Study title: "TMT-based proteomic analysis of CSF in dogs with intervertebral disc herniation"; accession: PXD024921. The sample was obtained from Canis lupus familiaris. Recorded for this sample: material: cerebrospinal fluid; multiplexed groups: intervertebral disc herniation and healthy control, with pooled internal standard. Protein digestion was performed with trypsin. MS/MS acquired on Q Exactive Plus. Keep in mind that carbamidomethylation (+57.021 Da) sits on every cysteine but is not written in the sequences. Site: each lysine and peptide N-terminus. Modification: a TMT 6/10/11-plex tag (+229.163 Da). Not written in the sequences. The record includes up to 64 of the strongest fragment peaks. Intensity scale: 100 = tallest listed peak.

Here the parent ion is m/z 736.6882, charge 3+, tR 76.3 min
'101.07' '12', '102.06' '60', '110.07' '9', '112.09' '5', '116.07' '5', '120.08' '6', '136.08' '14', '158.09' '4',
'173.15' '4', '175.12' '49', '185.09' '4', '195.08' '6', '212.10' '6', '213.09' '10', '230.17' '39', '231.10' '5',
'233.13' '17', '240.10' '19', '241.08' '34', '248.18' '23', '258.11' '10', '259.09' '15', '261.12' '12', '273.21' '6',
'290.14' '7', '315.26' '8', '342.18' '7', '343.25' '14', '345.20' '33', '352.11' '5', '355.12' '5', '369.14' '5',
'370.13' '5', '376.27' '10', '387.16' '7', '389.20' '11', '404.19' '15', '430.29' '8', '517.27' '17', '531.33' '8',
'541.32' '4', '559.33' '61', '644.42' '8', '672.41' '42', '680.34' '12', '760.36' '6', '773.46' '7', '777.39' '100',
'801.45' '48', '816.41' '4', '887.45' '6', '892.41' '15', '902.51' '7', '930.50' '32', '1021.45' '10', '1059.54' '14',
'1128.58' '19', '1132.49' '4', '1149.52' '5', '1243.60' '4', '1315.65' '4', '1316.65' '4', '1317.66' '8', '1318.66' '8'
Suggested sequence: ISEIEEEQEDPYLNDR
Assignment confidence: firm, 99%
Theoretical neutral mass: 2207.0433 Da
Precursor mass error: -0.2 ppm
Bonds covered: 15 of 15
Species: Canis lupus
Stretches of unproven order: none
Marked peaks:
| m/z | ion |
|---|---|
| 101.07 | immonium Q |
| 102.06 | immonium E |
| 112.09 | immonium R-NH3 |
| 136.08 | immonium Y |
| 158.09 | y1-NH3 |
| 175.12 | y1 |
| 185.09 | int DP-CO |
| 213.09 | int DP |
| 230.17 | whole tag |
| 231.10 | int EE-CO |
| 233.13 | int PY-CO |
| 240.10 | int EQ-H2O |
| 241.08 | int EE-H2O |
| 258.11 | int EQ |
| 259.09 | int EE |
| 261.12 | int PY |
| 290.14 | y2 |
| 315.26 | a1 |
| 343.25 | b1 |
| 387.16 | y3-NH3 |
| 389.20 | y6 2+ |
| 404.19 | y3 |
| 430.29 | b2 |
| 517.27 | y4 |
| 531.33 | a3 |
| 541.32 | b3-H2O |
| 559.33 | b3 |
| 644.42 | a4 |
| 672.41 | b4 |
| 680.34 | y5 |
| 760.36 | y6-NH3 |
| 773.46 | a5 |
| 777.39 | y6 |
| 801.45 | b5 |
| 892.41 | y7 |
| 902.51 | a6 |
| 930.50 | b6 |
| 1021.45 | y8 |
| 1059.54 | b7 |
| 1132.49 | y9-NH3 |
| 1149.52 | y9 |
| 1316.65 | b9 |